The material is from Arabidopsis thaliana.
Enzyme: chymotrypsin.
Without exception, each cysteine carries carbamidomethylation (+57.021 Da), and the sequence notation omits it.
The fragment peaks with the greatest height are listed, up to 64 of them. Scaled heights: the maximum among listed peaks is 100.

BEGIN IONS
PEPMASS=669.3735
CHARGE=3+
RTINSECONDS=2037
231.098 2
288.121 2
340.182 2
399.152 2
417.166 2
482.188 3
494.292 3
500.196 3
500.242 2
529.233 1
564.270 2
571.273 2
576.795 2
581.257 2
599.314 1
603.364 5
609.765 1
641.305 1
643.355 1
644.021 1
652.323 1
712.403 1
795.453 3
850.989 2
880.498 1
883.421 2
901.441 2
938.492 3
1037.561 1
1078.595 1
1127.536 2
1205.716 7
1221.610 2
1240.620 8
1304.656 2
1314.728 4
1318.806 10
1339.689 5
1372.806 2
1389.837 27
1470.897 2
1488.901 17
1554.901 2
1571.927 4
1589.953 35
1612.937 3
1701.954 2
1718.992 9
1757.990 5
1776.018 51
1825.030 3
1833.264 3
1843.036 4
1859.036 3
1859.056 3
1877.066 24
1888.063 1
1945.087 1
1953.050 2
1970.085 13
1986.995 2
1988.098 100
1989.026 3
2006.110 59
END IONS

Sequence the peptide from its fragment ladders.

From precursor m/z 669.3735 and charge 3+, the neutral mass comes to 2005.099 Da.

Reading from the C-terminal end, the y series starts at water plus a proton (19.018):
y? 494.292: +475.274 = residues not identified by this step
y? 1205.716: +711.424 = residues not identified by this step
y? 1318.806: +113.090 = L/I
y? 1389.837: +71.031 = A
y? 1488.901: +99.064 = V
y? 1589.953: +101.052 = T
y? 1718.992: +129.039 = E
y? 1776.018: +57.026 = G
y? 1877.066: +101.048 = T
Difference between MH+ and the last y ion: 129.04 = E

The b-ion series, read from the N-terminus, with a start of 1.007 (one proton):
b2 231.098: +230.091 = perhaps E + T, or M + V (order unknown)
b3 288.121: +57.023 = G
b4 417.166: +129.045 = E
b? 1825.030: +1407.864 = residues not identified by this step
Going from the last b ion to the whole peptide (MH+ minus water): 163.07 = Y

b 1825.030 plus y 494.292 differs from the neutral mass plus two protons by 312.21 = maybe R + R

What the steps support is ETGETVAL[711.424][312.21]Y; they leave the rest open. Any L could be I.

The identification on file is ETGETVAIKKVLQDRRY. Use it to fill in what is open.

711.424 = KKVLQD (calculated 711.428)
312.21 = RR (calculated 312.202)
Peptide mass: 2005.096 Da (calculated).

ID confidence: confident, 99%
Matched peaks: b2 231.10, b3 288.12, b4-18 399.15, b4 417.17, y3 494.29, b5-18 500.20, y9^2 603.36, y14-18^2 850.99, y9 1205.72, y10 1318.81, y11-17 1372.81, y11 1389.84, y12-18 1470.90, y12 1488.90, y13-18 1571.93, y13 1589.95, y14-17 1701.95, y14 1718.99, y15-18 1757.99, y15 1776.02, b16 1825.03, y16-18 1859.06, y16 1877.07, parent 2006.11